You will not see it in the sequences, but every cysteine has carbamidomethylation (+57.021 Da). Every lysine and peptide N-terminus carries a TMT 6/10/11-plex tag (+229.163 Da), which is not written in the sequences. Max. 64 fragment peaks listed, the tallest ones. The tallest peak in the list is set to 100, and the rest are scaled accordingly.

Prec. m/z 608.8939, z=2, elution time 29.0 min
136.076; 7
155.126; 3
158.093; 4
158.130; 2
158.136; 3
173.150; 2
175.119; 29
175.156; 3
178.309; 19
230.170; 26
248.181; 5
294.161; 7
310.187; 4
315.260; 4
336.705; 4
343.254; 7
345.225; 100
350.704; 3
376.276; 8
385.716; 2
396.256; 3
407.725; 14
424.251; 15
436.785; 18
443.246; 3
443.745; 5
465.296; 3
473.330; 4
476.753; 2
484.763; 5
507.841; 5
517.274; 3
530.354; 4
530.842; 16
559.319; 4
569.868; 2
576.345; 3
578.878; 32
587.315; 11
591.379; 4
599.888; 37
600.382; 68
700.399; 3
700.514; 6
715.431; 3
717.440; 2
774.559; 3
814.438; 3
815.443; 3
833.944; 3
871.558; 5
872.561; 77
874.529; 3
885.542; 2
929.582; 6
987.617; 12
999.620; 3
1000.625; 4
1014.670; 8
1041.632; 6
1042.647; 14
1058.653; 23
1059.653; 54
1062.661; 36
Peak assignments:
y1 175.119
y3 345.225
y5 517.274
y6 874.529
b1 343.254
b2 700.514
b4 872.561
b4 2+ 436.785
b5 929.582
b5 2+ 465.296
y1-NH3 158.093
a1 315.260
parent-H2O 2+ 599.888
parent-NH3 2+ 600.382
whole tag 230.170
Shortlist:
1) LKGDGLR	strong
PTMs: only the fixed ones
Chemical formula: C48[13C]8H99N13[15N]2O14
Precursor error: +2.3 ppm
Intensity explained: 50%
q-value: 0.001
Precursor neutral mass: 1215.773 Da
Residues the ladder does not order: G3-D4

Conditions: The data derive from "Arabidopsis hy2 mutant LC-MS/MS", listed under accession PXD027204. Sample origin: Arabidopsis thaliana. Protein digestion was performed with trypsin. The measurements used Orbitrap Fusion Lumos as the mass spectrometer and HCD for fragmentation.